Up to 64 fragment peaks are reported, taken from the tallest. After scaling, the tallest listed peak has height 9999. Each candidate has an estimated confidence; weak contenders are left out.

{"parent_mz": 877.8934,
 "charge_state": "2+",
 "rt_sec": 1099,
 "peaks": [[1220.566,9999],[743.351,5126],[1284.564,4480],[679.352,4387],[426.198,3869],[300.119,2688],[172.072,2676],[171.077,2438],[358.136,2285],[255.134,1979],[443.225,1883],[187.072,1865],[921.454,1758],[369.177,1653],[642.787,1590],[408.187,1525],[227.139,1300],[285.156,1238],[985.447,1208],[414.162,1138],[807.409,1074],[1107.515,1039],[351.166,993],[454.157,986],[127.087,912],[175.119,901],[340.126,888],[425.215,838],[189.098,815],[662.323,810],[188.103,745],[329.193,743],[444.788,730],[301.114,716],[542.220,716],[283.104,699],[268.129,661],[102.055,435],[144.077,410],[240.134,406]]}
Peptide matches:
* GENGLP[Oxidation]GENGAP[Oxidation]GPM[Oxidation]GPR: 0.20
* GENGLP[Oxidation]GENGAP[Oxidation]GP[Oxidation]MGPR: 0.15
Measured neutral mass: 1753.772 Da
What each peak is under the best match:
ion	m/z
y1	175.119
y3	329.193
y7	743.351
y10	985.447
y13	1284.564
y13^2	642.787
b2	187.072
b3	301.114
b4	358.136
y7-CH4SO	679.352
y9-CH4SO	807.409
y10-CH4SO	921.454
y12-CH4SO	1107.515
y13-CH4SO	1220.566
b3-H2O	283.104
b4-H2O	340.126
P[Oxidation]GP internal	268.129
NGL internal	285.156
P[Oxidation]GE internal	300.119
P[Oxidation]GEN internal	414.162
P[Oxidation]GENGA internal	542.220
imm. E	102.055

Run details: The sample material stems from Homo sapiens. Human Achilles (energy storing) and anterior tibialis (positional) tendons from middle-aged and old donors were compared. Interfascicular matrix and fascicle regions were laser-captured separately for proteomics to test whether Achilles IFM is specialised and changes with ageing. Sample conditions: material: Achilles tendon; extract: fascicle (laser capture). Protein cleavage by trypsin. Measured on Q Exactive.